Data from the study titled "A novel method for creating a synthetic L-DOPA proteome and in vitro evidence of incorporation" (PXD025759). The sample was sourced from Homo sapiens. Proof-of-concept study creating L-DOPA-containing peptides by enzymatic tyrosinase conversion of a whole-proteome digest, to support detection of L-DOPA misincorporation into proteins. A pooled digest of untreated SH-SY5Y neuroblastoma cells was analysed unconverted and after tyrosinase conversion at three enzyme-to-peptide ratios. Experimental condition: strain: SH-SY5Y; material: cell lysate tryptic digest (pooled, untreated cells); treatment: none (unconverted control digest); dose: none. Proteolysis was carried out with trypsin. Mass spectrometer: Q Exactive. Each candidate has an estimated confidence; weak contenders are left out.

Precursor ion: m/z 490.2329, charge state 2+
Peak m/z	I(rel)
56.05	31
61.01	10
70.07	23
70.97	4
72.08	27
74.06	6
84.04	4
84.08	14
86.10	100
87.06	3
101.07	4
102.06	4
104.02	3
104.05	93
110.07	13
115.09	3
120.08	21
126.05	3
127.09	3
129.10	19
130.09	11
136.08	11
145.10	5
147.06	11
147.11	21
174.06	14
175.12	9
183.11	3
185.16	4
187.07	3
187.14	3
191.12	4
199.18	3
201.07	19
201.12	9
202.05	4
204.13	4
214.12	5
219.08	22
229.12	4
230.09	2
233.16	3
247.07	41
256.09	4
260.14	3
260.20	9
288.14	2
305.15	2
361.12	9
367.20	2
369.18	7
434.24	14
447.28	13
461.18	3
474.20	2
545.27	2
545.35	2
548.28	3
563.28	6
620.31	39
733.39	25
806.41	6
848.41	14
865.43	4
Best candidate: MDLGEC[Propionamide]LK - very high, 99%
Precursor error: -0.2 ppm; Matched intensity: 61%; Bond coverage: 7 of 7; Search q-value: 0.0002; Protein's organism: Homo sapiens; Measured neutral mass: 978.451 Da; Residues the ladder does not order: none
Explained peaks: 84.04 is E-H2O immonium, 84.08 is K-NH3 immonium, 86.10 is L/I immonium, 102.06 is E immonium, 104.05 is M immonium, 129.10 is y1-H2O, 130.09 is y1-NH3, 147.11 is y1, 187.07 is int(GE), 201.12 is int(DL-CO), 219.08 is a2, 229.12 is int(DL), 247.07 is b2, 260.14 is int(C[Propionamide]L-CO), 260.20 is y2, 288.14 is int(C[Propionamide]L), 361.12 is int(GEC[Propionamide]), 367.20 is y6++, 434.24 is y3, 474.20 is int(LGEC[Propionamide]), 545.27 is y4-H2O, 563.28 is y4, 620.31 is y5, 733.39 is y6, 848.41 is y7